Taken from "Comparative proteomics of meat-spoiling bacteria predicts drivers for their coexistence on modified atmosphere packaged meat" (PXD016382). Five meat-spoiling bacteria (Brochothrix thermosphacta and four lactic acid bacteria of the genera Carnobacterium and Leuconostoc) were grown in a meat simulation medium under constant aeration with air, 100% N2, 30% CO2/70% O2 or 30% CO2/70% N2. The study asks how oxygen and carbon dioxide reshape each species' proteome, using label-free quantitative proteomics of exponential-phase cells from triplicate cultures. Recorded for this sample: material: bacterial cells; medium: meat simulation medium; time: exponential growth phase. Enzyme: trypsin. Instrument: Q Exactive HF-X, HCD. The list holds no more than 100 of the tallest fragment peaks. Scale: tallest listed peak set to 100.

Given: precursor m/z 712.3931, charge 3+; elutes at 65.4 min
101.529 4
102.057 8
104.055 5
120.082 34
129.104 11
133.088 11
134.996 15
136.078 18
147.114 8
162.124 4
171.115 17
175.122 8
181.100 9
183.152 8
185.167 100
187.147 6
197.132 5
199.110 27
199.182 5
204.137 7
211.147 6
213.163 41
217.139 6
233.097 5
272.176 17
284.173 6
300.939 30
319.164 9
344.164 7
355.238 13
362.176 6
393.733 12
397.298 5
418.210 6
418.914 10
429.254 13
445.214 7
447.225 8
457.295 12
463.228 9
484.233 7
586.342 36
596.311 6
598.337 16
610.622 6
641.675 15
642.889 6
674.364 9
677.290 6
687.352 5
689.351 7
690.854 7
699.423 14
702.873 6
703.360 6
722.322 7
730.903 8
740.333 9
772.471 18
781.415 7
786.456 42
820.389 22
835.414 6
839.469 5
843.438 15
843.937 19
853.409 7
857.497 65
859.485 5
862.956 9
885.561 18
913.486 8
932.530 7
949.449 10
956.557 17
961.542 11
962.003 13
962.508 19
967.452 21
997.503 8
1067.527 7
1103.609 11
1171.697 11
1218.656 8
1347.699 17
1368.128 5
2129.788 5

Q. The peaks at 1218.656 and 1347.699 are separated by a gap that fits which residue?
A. The gap comes to 129.043. The residue that fits is glutamate (E), residue mass 129.043.

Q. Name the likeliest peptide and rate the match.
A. LVPTYTIEDFVASLEK(cam)PR, probability 0.90

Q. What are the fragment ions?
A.
| m/z | ion |
|---|---|
| 175.122 | y1 |
| 272.176 | y2 |
| 457.295 | y3 |
| 586.342 | y4 |
| 699.423 | y5 |
| 786.456 | y6 |
| 393.733 | y6²⁺ |
| 857.497 | y7 |
| 429.254 | y7²⁺ |
| 956.557 | y8 |
| 1218.656 | y10 |
| 1347.699 | y11 |
| 674.364 | y11²⁺ |
| 730.903 | y12²⁺ |
| 781.415 | y13²⁺ |
| 862.956 | y14²⁺ |
| 913.486 | y15²⁺ |
| 962.003 | y16²⁺ |
| 641.675 | y16³⁺ |
| 213.163 | b2 |
| 839.469 | y7-H2O |
| 185.167 | a2 |
| 171.115 | int(VA) |
| 181.100 | int(PT-H2O) |
| 197.132 | int(VP) |
| 199.110 | int(PT) |
| 344.164 | int(PTY-H2O) |
| 362.176 | int(PTY) |
| 463.228 | int(PTYT) |
| 102.057 | imm E |
| 120.082 | imm F |
| 136.078 | imm Y |
| 962.508 | y16²⁺ M+1 |